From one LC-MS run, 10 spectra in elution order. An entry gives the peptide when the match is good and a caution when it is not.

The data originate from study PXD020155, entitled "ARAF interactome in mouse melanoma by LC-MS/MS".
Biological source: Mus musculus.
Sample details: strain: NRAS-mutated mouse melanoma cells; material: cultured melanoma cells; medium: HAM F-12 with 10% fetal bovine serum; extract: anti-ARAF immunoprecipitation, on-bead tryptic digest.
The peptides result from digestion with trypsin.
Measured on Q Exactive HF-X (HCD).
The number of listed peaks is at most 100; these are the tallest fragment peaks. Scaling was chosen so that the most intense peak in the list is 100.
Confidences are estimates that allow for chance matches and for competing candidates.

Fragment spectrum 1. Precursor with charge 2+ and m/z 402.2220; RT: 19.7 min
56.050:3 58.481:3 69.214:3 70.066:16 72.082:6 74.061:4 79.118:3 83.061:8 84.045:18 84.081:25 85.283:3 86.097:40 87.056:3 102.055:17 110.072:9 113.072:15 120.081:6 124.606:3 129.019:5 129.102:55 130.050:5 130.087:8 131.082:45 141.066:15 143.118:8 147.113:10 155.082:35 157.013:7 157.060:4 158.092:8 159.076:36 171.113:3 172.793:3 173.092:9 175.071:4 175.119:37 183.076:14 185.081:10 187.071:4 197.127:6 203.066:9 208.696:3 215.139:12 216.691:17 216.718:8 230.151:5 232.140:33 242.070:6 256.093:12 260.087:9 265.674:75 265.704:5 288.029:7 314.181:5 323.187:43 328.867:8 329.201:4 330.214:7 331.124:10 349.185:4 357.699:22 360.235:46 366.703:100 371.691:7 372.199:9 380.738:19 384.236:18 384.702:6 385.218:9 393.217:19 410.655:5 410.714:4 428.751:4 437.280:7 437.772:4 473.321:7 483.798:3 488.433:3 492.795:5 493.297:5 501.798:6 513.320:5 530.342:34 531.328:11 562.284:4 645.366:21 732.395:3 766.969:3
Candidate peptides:
#1 EGSGLGRK 0.60
Neutral mass: 802.429 Da
Assigned peaks: y5++ at 265.674 | y1-H2O at 129.102 | y3 at 360.235 | imm. L/I at 86.097 | a2 at 159.076 | y5 at 530.342 | imm. K-NH3 at 84.081 | parent-H2O++ at 393.217 | int GLGR at 384.236 | imm. E-H2O at 84.045 | a1 at 102.055 | b3-H2O at 256.093 | y1 at 147.113 | b4 at 331.124 | y1-NH3 at 130.087 | y4 at 473.321 | b2 at 187.071

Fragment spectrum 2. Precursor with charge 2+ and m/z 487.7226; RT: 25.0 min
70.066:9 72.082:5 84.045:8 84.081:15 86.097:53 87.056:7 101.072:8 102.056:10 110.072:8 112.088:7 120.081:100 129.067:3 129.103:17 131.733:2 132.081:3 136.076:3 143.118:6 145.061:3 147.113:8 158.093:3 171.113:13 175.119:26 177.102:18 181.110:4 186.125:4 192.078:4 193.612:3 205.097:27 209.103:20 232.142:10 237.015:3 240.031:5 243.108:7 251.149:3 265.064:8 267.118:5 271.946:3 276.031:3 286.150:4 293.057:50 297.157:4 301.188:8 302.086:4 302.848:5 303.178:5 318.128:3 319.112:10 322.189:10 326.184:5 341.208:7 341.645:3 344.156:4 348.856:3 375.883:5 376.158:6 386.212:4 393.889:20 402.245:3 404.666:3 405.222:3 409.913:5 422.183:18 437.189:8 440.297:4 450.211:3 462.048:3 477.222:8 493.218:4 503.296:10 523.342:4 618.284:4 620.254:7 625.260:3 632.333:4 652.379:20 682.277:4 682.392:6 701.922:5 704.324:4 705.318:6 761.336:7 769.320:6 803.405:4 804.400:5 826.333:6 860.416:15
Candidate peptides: not identified
Neutral mass: 973.431 Da

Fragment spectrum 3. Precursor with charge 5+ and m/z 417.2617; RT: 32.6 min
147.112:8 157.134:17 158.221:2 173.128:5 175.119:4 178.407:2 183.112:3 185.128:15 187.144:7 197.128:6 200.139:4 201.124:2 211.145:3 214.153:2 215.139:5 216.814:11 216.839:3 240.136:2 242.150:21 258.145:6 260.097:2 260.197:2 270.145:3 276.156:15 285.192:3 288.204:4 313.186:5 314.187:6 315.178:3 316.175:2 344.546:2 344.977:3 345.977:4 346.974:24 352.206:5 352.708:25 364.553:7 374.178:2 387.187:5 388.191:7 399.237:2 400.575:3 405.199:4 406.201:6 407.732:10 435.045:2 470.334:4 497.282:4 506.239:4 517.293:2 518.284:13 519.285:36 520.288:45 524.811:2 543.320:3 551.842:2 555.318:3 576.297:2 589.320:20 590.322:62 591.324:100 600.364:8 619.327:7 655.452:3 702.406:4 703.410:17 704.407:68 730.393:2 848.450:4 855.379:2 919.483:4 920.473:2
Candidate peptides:
#1 LKETLAKVPPNHVGKPLLK 0.90
Modifications: none; Molecular formula: C97H168N26O24; Backbone bonds with an ion: 7 of 18; Neutral mass: 2081.272 Da
Assigned peaks: y1 at 147.112 | y11++ at 600.364 | y3++ at 187.144 | y4 at 470.334 | y11+++ at 400.575 | y6 at 655.452 | y10-NH3++ at 543.320 | y10++ at 551.842 | y2 at 260.197

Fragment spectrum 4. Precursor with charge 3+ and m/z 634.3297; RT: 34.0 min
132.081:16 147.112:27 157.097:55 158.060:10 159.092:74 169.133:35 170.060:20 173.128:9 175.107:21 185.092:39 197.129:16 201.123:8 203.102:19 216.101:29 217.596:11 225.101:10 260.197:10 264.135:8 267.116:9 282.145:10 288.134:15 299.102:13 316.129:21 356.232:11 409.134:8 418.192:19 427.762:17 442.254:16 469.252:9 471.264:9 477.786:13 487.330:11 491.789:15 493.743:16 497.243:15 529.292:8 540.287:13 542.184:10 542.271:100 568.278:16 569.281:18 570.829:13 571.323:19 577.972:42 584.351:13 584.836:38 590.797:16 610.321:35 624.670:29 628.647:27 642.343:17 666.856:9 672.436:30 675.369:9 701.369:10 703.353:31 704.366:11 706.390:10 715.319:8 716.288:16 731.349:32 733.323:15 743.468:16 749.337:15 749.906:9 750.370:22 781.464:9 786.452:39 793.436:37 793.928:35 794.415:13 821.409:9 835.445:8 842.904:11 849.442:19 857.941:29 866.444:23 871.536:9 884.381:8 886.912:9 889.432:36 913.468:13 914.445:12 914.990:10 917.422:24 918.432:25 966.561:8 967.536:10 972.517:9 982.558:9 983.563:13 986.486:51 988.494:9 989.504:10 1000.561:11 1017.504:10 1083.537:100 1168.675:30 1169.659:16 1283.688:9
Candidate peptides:
#1 WESSKDPAEQAGKGVALK 0.99
Modifications: none; Molecular formula: C83H133N23O28; Backbone bonds with an ion: 13 of 17; Neutral mass: 1899.967 Da
Assigned peaks: imm. W at 159.092 | y12++ at 584.836 | y16++ at 793.436 | y12 at 1168.675 | y7 at 672.436 | y17++ at 857.941 | y1 at 147.112 | parent-NH3+++ at 628.647 | b2 at 316.129 | y17-NH3++ at 849.442 | int SSKD at 418.192 | y13++ at 642.343 | y9-NH3++ at 427.762 | y8 at 743.468 | b6-NH3 at 716.288 | a2 at 288.134 | y10-H2O++ at 491.789 | b6 at 733.323 | y10-NH3 at 983.563 | y5 at 487.330 | y10 at 1000.561 | y14++ at 706.390 | y2 at 260.197 | y9 at 871.536 | y13 at 1283.688 | y15++ at 749.906 | b16++ at 821.409 | y10-H2O at 982.558 | b8-NH3 at 884.381 | y16+++ at 529.292

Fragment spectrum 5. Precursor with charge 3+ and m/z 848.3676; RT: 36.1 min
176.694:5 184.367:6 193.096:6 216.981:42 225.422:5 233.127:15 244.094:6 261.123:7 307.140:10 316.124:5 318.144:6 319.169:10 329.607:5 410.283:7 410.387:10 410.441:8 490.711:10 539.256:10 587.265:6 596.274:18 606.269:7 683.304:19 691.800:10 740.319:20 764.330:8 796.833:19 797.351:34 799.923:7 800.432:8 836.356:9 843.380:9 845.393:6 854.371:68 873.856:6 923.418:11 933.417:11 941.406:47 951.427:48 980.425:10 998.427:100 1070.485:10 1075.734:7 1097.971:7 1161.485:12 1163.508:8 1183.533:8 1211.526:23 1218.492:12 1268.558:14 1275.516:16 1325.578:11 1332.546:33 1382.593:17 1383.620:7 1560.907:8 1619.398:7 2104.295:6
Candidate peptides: no peptide assigned
Neutral mass: 2542.081 Da

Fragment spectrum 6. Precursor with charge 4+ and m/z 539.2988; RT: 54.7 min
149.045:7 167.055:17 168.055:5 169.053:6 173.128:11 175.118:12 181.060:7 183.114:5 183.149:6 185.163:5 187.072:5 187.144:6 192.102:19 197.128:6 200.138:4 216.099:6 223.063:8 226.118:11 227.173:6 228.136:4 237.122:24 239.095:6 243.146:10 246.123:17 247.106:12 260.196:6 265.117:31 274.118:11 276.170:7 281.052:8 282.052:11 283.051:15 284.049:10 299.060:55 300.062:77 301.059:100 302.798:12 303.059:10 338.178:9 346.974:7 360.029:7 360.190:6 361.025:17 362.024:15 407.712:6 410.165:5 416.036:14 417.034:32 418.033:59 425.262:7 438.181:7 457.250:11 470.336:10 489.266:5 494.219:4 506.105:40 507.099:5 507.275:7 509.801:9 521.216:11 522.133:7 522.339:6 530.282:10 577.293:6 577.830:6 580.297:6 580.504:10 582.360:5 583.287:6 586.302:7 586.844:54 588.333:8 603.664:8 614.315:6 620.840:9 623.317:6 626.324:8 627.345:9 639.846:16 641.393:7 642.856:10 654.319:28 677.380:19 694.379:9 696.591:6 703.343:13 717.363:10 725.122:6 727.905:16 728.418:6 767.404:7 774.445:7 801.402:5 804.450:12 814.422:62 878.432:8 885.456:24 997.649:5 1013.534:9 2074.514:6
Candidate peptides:
#1 KYSFGALSQPGPHSVQPLLK 0.90
Modifications: none; Molecular formula: C100H156N26O27; Backbone bonds with an ion: 9 of 19; Neutral mass: 2153.166 Da
Assigned peaks: y11++ at 586.844 | b6 at 654.319 | y4 at 470.336 | y9++ at 509.801 | y19++ at 1013.534 | y13++ at 694.379 | a6 at 626.324 | y19++++ at 507.275 | b7 at 767.404 | y3++ at 187.144 | y2 at 260.196 | b5 at 583.287 | y11-H2O++ at 577.830

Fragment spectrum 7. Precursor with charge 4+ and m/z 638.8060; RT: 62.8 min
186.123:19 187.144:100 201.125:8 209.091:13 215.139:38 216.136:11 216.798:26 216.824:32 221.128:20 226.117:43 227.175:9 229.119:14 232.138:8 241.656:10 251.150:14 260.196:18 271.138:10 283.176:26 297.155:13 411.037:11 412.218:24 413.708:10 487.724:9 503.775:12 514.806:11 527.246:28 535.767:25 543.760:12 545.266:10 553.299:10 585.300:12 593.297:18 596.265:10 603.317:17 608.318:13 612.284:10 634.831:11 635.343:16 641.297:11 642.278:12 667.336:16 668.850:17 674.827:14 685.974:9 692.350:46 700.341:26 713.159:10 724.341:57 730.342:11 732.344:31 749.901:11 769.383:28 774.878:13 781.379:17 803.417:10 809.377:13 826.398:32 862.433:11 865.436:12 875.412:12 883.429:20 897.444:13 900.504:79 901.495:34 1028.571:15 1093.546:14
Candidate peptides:
#1 TIIDMSSANGVDYVIM(ox)GM(ox)PHRGR 0.85
#2 TIIDM(ox)SSANGVDYVIMGM(ox)PHRGR 0.05
Modifications: oxidation on M16 and oxidation on M18; Molecular formula: C106H174N32O35S3; Backbone bonds with an ion: 8 of 22; Neutral mass: 2551.195 Da
Assigned peaks (top candidate): a2 at 187.144 | b2 at 215.139 | y7 at 826.398 | y12++ at 732.344 | y6 at 769.383 | y12-CH4SO++ at 700.341 | y10++ at 593.297 | y11++ at 674.827 | y7-NH3 at 809.377 | y9++ at 543.760 | b7-H2O at 730.342 | y7++ at 413.708 | int NGV at 271.138 | y2 at 232.138

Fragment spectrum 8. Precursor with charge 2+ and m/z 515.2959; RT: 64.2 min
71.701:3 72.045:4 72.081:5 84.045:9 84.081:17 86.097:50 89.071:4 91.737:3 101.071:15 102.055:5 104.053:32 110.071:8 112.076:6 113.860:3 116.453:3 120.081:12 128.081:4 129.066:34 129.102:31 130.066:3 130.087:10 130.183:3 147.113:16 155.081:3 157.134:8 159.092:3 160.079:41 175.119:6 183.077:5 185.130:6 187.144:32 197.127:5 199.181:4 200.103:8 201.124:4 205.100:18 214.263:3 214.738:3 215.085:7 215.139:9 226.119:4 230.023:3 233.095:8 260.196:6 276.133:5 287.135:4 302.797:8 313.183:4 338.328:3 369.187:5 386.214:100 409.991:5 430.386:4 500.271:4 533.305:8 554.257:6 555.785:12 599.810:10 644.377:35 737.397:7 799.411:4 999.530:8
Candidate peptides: none found
Neutral mass: 1028.577 Da

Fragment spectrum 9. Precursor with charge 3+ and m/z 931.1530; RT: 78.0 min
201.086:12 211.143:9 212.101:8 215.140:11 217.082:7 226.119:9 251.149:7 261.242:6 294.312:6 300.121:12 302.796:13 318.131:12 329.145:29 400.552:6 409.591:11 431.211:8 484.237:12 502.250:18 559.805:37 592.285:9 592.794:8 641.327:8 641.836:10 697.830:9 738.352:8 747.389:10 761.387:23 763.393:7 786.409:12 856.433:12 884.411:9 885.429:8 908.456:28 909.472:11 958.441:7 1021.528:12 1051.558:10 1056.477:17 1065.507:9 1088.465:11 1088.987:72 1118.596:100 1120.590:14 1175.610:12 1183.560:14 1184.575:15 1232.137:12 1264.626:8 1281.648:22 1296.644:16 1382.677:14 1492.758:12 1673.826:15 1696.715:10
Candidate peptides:
#1 AEQLDGLQRGDLLTYPLFGENKWK 0.90
Modifications: none; Molecular formula: C127H195N33O38; Backbone bonds with an ion: 11 of 23; Neutral mass: 2790.437 Da
Assigned peaks: y9 at 1118.596 | y9++ at 559.805 | b3 at 329.145 | y7 at 908.456 | y6 at 761.387 | y10 at 1281.648 | b12 at 1296.644 | b15 at 1673.826 | b11 at 1183.560 | y11 at 1382.677 | y8 at 1021.528 | y20++ at 1175.610 | b14-H2O at 1492.758 | b2 at 201.086 | y21++ at 1232.137 | b14-NH3++ at 747.389 | int PL at 211.143 | b11++ at 592.285 | y10-NH3 at 1264.626 | y10++ at 641.327

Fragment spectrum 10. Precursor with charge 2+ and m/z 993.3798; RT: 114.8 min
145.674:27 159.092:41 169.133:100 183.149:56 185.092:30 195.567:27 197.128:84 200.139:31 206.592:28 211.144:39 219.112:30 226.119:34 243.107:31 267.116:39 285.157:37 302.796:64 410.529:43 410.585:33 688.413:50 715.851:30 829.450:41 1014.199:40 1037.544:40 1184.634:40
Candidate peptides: not identified
Neutral mass: 1984.745 Da